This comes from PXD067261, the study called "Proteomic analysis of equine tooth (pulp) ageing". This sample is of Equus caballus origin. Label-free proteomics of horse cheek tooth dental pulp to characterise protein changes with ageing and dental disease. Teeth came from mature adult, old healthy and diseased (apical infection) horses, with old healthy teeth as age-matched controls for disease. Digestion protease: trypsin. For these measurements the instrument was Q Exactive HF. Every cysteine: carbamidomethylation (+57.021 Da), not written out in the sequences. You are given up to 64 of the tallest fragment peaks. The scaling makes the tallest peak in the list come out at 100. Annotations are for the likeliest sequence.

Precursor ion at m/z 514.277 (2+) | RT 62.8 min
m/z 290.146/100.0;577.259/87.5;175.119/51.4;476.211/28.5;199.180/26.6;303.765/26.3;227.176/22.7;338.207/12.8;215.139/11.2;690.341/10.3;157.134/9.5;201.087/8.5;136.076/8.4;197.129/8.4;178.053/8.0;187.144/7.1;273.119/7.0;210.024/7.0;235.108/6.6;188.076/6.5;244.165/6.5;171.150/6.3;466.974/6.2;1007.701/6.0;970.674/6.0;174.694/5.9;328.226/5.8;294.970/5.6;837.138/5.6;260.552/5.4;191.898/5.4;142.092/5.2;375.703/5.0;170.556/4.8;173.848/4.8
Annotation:
290.146 → y2
577.259 → y5
175.119 → y1
476.211 → y4
199.180 → int. LL-28
227.176 → int. LL
338.207 → b3
215.139 → int. LT
690.341 → y6
197.129 → a2
187.144 → int. LT-28
273.119 → y2-17
328.226 → int. LLT
First choice: [-17.0265]-QLLLTADDR
Conf.: 0.99
Formula: C44H74N12O16
Calculated mass: 1026.5346 Da
Explained intensity: 70%
Order not fixed by the main ion series: Q1-L3, A6-D7